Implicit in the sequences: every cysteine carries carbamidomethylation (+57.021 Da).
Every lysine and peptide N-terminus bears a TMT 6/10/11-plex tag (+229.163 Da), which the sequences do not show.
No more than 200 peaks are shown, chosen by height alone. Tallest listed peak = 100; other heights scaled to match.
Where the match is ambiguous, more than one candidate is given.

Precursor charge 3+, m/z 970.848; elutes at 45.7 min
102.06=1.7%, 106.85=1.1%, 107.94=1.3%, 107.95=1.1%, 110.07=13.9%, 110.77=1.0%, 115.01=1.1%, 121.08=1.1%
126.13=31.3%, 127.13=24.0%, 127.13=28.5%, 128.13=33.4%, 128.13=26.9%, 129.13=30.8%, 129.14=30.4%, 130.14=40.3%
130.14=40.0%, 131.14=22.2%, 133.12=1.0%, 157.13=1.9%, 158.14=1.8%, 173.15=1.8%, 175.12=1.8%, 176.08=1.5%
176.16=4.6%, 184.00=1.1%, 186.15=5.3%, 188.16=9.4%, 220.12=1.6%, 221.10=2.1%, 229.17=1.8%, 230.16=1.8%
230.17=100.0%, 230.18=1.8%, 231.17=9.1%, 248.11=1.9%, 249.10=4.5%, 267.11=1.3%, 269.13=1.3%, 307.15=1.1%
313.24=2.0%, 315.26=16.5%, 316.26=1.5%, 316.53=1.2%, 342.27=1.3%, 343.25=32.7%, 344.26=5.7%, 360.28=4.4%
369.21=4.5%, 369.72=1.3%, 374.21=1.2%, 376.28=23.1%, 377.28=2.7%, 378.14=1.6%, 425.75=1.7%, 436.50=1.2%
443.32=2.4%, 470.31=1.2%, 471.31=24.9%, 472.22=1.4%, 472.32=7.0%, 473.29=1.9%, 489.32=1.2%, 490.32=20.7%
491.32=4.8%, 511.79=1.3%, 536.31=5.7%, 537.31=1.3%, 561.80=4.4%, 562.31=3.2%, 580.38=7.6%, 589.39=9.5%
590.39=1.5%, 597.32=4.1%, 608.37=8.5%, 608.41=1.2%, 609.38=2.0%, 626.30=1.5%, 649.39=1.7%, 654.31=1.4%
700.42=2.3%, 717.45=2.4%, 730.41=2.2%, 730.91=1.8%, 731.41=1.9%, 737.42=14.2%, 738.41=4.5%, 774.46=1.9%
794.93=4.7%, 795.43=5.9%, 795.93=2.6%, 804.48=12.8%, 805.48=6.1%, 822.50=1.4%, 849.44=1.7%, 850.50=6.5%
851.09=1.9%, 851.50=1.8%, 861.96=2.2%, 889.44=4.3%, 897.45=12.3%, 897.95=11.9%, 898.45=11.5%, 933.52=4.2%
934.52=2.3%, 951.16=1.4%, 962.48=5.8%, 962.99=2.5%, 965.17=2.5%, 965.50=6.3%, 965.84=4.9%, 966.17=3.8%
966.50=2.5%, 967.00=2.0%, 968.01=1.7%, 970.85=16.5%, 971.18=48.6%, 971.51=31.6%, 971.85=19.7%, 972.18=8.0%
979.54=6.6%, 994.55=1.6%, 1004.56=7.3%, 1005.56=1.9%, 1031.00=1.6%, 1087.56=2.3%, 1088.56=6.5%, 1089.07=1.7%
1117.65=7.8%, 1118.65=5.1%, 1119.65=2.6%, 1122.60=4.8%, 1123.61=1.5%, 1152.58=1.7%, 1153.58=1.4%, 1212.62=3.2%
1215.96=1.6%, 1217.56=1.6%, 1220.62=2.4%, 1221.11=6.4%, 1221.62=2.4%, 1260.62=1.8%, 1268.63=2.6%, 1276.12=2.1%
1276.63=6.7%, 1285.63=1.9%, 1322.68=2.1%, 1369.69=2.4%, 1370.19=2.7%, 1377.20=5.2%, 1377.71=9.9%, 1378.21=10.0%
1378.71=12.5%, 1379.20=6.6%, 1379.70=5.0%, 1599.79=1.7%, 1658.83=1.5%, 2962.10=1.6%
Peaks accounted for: 376.28 = y1; 490.32 = y2; 589.39 = y3; 717.45 = y4; 804.48 = y5; 933.52 = y6; 1004.56 = y7; 1117.65 = y8; 730.41 = y11 2+; 794.93 = y12 2+; 1087.56 = y17 2+; 1220.62 = y19 2+; 343.25 = b1; 471.31 = b2; 608.37 = b3; 737.42 = b4; 369.21 = b4 2+; 850.50 = b5; 425.75 = b5 2+; 979.54 = b6; 1122.60 = b7; 561.80 = b7 2+; 597.32 = b8 2+; 1322.68 = b9; 897.45 = b13 2+; 473.29 = y2-NH3; 700.42 = y4-NH3; 1276.12 = y20-NH3 2+; 1152.58 = b18-H2O 2+; 315.26 = a1; 443.32 = a2; 580.38 = a3; 822.50 = a5; 965.17 = precursor-NH3 3+; 970.85 = precursor 3+; 249.10 = internal HE-H2O; 267.11 = internal HE; 472.22 = internal ERAD; 102.06 = Imm-E; 110.07 = Imm-H; 230.17 = tag ion; 126.13 = tag reporter; 127.13 = tag reporter; 127.13 = tag reporter; 128.13 = tag reporter; 128.13 = tag reporter; 129.13 = tag reporter; 129.14 = tag reporter; 130.14 = tag reporter; 130.14 = tag reporter; 131.14 = tag reporter; 231.17 = tag ion 13C; 316.26 = a1 13C; 344.26 = b1 13C; 369.72 = b4 2+ 13C; 377.28 = y1 13C; 472.32 = b2 13C; 491.32 = y2 13C; 562.31 = b7 2+ 13C; 590.39 = y3 13C; 609.38 = b3 13C; 730.91 = y11 2+ 13C; 731.41 = y11 2+ 13C2; 738.41 = b4 13C; 795.43 = y12 2+ 13C; 795.93 = y12 2+ 13C2; 805.48 = y5 13C; 851.50 = b5 13C; 897.95 = b13 2+ 13C; 898.45 = b13 2+ 13C2; 934.52 = y6 13C; 965.50 = precursor-NH3 3+ 13C; 965.84 = precursor-NH3 3+ 13C2; 966.17 = precursor-NH3 3+ 13C3; 971.18 = precursor 3+ 13C; 971.51 = precursor 3+ 13C2; 971.85 = precursor 3+ 13C3; 1005.56 = y7 13C; 1118.65 = y8 13C; 1119.65 = y8 13C2; 1221.11 = y19 2+ 13C; 1221.62 = y19 2+ 13C2
Top hit: IQHELEE[Methyl]AEERADIAESQVNK - low, 45%; LQHELEE[Methyl]AEERADIAESQVNK - low, 45%
The I/L forms fit the peaks equally well.
Measured neutral mass: 2909.522 Da

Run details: Species: Mus musculus. Sample conditions: strain: C57BL/6 background; material: tibialis anterior muscle; health: mixed: healthy and Duchenne muscular dystrophy models; time: 80 weeks of age; multiplexed genotypes: wild type, mdx, mdx52 (3 mice each); fraction: IEF fraction 45. Enzyme: trypsin. The peptide ions were fragmented by HCD; the mass spectrometer was Q Exactive.